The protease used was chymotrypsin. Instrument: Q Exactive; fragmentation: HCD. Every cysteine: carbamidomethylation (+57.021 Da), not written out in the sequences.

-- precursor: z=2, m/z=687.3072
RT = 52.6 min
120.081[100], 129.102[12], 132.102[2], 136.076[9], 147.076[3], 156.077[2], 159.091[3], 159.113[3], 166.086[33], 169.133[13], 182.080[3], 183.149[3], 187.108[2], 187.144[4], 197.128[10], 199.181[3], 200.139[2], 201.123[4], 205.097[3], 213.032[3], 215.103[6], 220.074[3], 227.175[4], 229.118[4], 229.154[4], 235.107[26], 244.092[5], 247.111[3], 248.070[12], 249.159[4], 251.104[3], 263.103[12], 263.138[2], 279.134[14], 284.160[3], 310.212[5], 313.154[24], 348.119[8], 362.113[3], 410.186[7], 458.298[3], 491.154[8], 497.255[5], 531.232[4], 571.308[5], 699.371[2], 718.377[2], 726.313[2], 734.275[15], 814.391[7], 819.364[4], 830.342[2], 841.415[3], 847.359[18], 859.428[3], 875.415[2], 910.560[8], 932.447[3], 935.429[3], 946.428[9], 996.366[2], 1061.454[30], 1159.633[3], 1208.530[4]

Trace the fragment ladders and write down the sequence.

The precursor's neutral mass is 1372.600 Da, given m/z 687.3072 and charge 2+.

b series, N-terminal residue first, counted from a proton (1.007):
b2 248.070: +247.063 = a gap consistent with C(+57.02) + S
b3 362.113: +114.043 = N
b4 491.154: +129.041 = E
b6 734.275: +243.121 = a gap consistent with D + K, or R + S
b7 847.359: +113.084 = L/I
b8 946.428: +99.069 = V
b9 1061.454: +115.026 = D
b10 1208.530: +147.076 = F
What is left from the last b ion to MH+ less water: 147.07 = F

Combined: (247.063 Da)NE(243.121 Da)LVDFF. These steps give only the mass of each gap. Leu and Ile weigh the same, so both are written L.

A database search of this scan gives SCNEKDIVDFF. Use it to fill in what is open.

SC(+57.02) weighs 247.063, for the gap of 247.063.
KD weighs 243.122, for the gap of 243.121.
Calculated mass 1372.597 Da; observed 1372.600 Da.

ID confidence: confident, 99%
Fragment matches: 166.086 [y1+], 313.154 [y2+], 248.070 [b2+], 362.113 [b3+], 491.154 [b4+], 734.275 [b6+], 847.359 [b7+], 946.428 [b8+], 1061.454 [b9+], 531.232 [b9++], 1208.530 [b10+], 830.342 [b7-NH3+], 220.074 [a2+], 819.364 [a7+], 187.108 [int VD-CO], 201.123 [int DI-CO], 215.103 [int VD], 229.118 [int DI], 235.107 [int DF-CO], 244.092 [int NE], 263.103 [int DF], 120.081 [immonium F]